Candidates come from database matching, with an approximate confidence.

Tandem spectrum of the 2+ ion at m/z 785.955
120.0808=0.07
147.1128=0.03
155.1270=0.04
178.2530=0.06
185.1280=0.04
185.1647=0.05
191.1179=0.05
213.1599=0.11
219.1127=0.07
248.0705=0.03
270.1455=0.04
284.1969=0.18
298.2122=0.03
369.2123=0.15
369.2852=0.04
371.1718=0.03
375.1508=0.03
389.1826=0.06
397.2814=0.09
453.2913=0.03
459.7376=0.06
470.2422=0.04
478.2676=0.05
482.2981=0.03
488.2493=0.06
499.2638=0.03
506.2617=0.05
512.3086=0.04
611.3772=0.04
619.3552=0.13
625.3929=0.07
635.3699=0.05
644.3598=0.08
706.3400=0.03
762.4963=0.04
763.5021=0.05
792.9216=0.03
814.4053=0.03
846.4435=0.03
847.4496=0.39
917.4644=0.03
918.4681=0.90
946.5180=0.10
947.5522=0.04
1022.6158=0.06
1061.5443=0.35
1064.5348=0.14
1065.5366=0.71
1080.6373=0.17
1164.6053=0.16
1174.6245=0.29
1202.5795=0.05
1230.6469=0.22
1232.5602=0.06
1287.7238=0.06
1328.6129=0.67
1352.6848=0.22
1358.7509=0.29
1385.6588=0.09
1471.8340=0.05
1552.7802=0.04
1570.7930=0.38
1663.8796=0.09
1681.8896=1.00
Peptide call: VLALLDVPDK[+8.0142]SQEK[+8.0142] [0.99]
PTMs: a heavy SILAC label on K10 and a heavy SILAC label on K14 | Share of listed intensity explained: 25% | Backbone bonds with an ion: 10 of 13 | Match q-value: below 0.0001 | From protein: Golgi-resident adenosine 3',5'-bisphosphate 3'-phosphatase (BPNT2, Q9NX62) | Location: 273-286 | Residues whose order the peaks leave open: P8-D9, S11-E13
Peak assignments:
  155.1270 y1
  499.2638 y4
  635.3699 y5
  847.4496 y7
  946.5180 y8
  1061.5443 y9
  1174.6245 y10
  644.3598 y11++
  1358.7509 y12
  1471.8340 y13
  213.1599 b2
  284.1969 b3
  397.2814 b4
  625.3929 b6
  185.1647 a2
  369.2852 a4
  298.2122 int(LAL)

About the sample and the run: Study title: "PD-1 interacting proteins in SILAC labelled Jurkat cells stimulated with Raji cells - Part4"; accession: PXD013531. Origin (species): Homo sapiens. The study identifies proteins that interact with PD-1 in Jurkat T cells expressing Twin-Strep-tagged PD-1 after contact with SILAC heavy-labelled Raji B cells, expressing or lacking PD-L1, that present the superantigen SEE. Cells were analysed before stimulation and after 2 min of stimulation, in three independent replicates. Conditions of this sample: strain: Jurkat T cells with heavy-labelled Raji B cells; material: PD-1-OST affinity-purified complexes from cell lysate; extract: Strep-Tactin affinity purification. Peptides were generated by digestion with trypsin. The mass spectrometer was Orbitrap Fusion Lumos. Fragment m/z values are singly charged equivalents where a charge could be assigned, and as recorded otherwise.